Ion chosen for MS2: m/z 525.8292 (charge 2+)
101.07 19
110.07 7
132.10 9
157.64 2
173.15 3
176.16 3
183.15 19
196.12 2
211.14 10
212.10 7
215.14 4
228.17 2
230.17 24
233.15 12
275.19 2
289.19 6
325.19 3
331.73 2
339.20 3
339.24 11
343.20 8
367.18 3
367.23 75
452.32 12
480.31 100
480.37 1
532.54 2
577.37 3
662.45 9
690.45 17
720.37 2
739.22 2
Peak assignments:
imm. Q: 101.07
imm. H: 110.07
y1: 132.10
int(IP-CO): 183.15
int(IP): 211.14
y2-H2O: 215.14
cleaved tag: 230.17
y2: 233.15
int(PLQ): 339.20
a1: 339.24
y3-H2O: 343.20
b1: 367.23
a2: 452.32
b2: 480.31
b3: 577.37
a4: 662.45
b4: 690.45
Putative peptide: [+229.1629]-HIPLQTL (99%)
Theoretical neutral mass: 1049.6436 Da; Matched intensity: 89%; Backbone bonds with an ion: 6 of 6; Source protein: Tyrosine-protein kinase Mer (MERTK, Q12866); Taxon: Homo sapiens; Precursor neutral mass: 1049.644 Da; Cleavage: one end was not made by the enzyme

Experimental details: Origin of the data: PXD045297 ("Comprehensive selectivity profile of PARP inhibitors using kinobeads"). This sample is of Homo sapiens origin. Experimental condition: material: lysate mix of HEK293, K-562, HepG2 cells and placenta; method: kinobeads pull-down, TMT labelled. The digesting enzyme was trypsin.